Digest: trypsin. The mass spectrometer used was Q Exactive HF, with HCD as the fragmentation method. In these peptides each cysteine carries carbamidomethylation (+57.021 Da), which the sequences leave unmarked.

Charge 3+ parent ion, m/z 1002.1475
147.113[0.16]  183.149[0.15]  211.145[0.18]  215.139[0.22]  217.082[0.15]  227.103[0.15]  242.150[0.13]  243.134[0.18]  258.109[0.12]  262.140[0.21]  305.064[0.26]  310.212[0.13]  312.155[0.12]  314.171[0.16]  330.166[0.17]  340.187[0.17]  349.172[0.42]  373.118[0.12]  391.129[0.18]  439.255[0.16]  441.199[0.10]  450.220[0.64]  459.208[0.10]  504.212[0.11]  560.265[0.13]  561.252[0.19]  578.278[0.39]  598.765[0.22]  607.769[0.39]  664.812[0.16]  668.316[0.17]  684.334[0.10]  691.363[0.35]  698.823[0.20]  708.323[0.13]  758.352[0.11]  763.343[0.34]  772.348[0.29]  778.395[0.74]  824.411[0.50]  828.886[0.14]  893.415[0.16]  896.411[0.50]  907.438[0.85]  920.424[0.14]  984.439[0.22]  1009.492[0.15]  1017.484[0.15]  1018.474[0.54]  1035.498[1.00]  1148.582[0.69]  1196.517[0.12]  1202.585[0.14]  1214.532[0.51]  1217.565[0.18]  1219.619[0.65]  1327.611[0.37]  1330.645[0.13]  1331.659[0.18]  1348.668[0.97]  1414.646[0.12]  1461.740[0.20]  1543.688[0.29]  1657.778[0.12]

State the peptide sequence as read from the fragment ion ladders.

The precursor m/z of 1002.1475 at charge 3+ translates to a neutral mass of 3003.421 Da.

y ions: C-terminus first, starting mass water plus a proton (19.018):
y1 147.113: +128.095 = K
y2 262.140: +115.027 = D
y3 349.172: +87.032 = S
y4 450.220: +101.048 = T
y5 578.278: +128.058 = Q
y6 691.363: +113.085 = L/I
y7 778.395: +87.032 = S
y8 907.438: +129.043 = E
y9 1035.498: +128.060 = Q
y10 1148.582: +113.084 = L/I
y11 1219.619: +71.037 = A
y12 1348.668: +129.049 = E
y13 1461.740: +113.072 = L/I
From the end of the y ladder to the whole peptide (MH+): 1542.69 = a stretch of undetermined residues

The b ions, taken from the N-terminus, build up from a proton (1.007):
b2 215.139: +214.132 = a gap consistent with L/I + T
b(n) 668.316: +453.177 = a stretch of undetermined residues
b(n) 824.411: +156.095 = a gap consistent with R, or G + V
b(n) 984.439: +160.028 = C(+57.02)
b(n) 1214.532: +230.093 = a gap consistent with E + T, or M + V
b(n) 1327.611: +113.079 = L/I
b(n) 1414.646: +87.035 = S
b(n) 1543.688: +129.042 = E

That gives (214.132 Da)(453.177 Da)(156.095 Da)C(230.093 Da)LSELEALQESLQTSDK; these steps do not settle the rest. Leu and Ile weigh the same, so both are written L.

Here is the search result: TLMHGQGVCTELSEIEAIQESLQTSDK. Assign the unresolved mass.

214.132 = TL (calculated 214.132)
453.177 = MHGQ (calculated 453.179)
156.095 = GV (calculated 156.090)
230.093 = TE (calculated 230.090)
Calculated mass 3003.417 Da; observed 3003.421 Da.

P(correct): 99%
Fragment ions: 147.113 is y1 | 215.139 is b2 | 217.082 is int SE | 242.150 is int IQ | 243.134 is int EL | 258.109 is int QE | 262.140 is y2 | 312.155 is int ELS-18 | 314.171 is int IEA | 330.166 is int ELS | 349.172 is y3 | 373.118 is int CTE-18 | 391.129 is int CTE | 450.220 is y4 | 459.208 is int ELSE | 504.212 is int CTEL | 560.265 is y5-18 | 561.252 is y5-17 | 578.278 is y5 | 598.765 is b11-18(2+) | 607.769 is b11(2+) | 668.316 is b6 | 691.363 is y6 | 698.823 is b13-18(2+) | 763.343 is b14-18(2+) | 772.348 is b14(2+) | 778.395 is y7 | 824.411 is b8 | 828.886 is b15(2+) | 893.415 is b16(2+) | 907.438 is y8 | 920.424 is b17-17(2+) | 984.439 is b9 | 1017.484 is y9-18 | 1018.474 is y9-17 | 1035.498 is y9 | 1148.582 is y10 | 1196.517 is b11-18 | 1202.585 is y11-17 | 1214.532 is b11 | 1219.619 is y11 | 1327.611 is b12 | 1330.645 is y12-18 | 1331.659 is y12-18+i | 1348.668 is y12 | 1414.646 is b13 | 1461.740 is y13 | 1543.688 is b14